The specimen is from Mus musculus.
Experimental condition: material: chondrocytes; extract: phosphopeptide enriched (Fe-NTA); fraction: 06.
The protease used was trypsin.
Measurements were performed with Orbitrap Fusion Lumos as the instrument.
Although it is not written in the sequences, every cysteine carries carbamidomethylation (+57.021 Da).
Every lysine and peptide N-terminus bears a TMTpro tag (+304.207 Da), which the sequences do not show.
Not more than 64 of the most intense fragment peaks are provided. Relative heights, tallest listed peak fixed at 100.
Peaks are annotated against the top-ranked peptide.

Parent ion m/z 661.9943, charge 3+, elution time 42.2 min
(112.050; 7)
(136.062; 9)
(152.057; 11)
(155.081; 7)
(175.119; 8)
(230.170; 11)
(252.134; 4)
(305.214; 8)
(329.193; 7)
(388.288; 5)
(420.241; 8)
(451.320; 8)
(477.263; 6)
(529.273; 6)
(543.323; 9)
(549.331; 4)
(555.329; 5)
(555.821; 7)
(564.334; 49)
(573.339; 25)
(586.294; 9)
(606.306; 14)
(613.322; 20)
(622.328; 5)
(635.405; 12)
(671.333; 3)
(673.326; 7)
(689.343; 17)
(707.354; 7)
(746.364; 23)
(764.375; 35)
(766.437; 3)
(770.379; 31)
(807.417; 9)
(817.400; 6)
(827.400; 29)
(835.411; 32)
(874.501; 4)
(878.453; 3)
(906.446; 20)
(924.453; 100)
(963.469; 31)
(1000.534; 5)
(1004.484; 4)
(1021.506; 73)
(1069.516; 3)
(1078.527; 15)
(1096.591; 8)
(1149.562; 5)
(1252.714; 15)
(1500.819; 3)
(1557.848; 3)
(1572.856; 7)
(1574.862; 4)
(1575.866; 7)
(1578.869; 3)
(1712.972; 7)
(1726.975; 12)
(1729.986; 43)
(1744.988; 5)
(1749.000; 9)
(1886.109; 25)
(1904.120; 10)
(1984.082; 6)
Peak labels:
y1 175.119
y5 529.273
y6 586.294
y7 673.326
y8 770.379
y9 827.400
y10 924.453
y11 1021.506
y12 1078.527
y13 1149.562
b1 420.241
b2 477.263
b3 606.306
b4 707.354
b5 764.375
b6 835.411
b7 906.446
b8 963.469
y11-NH3 1004.484
b4-H2O 689.343
b5-H2O 746.364
b6-H2O 817.400
a6 807.417
a7 878.453
int GP 155.081
int GPP 252.134
whole tag 305.214
Ranking:
  DGETGAAGPPGPSGPAGER, 0.99
Modifications: only the fixed ones; Molecular formula: C76[13C]7H131N23[15N]2O31; Intensity explained: 57%; Source protein: Collagen alpha-1(II) chain (Col2a1, P28481); Neutral mass: 1982.961 Da; Residues the ladder does not order: P15-E18